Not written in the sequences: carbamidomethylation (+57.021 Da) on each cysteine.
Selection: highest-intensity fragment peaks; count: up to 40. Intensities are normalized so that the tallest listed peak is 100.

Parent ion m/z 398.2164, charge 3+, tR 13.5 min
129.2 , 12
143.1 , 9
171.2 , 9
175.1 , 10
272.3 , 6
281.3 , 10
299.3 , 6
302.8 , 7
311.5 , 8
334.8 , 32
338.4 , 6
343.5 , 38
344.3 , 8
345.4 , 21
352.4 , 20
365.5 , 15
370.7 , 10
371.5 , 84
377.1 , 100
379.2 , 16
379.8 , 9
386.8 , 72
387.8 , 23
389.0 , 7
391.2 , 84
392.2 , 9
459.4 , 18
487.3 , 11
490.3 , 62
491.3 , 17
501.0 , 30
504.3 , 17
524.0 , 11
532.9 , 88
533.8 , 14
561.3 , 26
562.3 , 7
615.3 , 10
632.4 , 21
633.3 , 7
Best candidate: KM[+15.9949]LDKAVSER
Confidence in the match: firm, 99%
Modified residues: oxidation on M2; Error: -0.7 ppm; Matched intensity: 48%; Backbone bonds with an ion: 7 of 9; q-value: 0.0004; Precursor neutral mass: 1191.627 Da
Matched peaks: 175.1 = y1, 272.3 = y5-H2O++, 281.3 = y5++, 345.4 = y6++, 352.4 = b6++, 391.2 = y3, 392.2 = y3 isotope, 459.4 = y8++, 490.3 = y4, 491.3 = y4 isotope, 501.0 = b9-H2O++, 504.3 = b4, 524.0 = y9-H2O++, 532.9 = y9++, 561.3 = y5, 562.3 = y5 isotope, 632.4 = b5, 633.3 = b5 isotope

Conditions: Enzymatic digestion was performed using trypsin. Acquired on LTQ Orbitrap Elite with CID. Fragment tolerance: 0.5 m/z.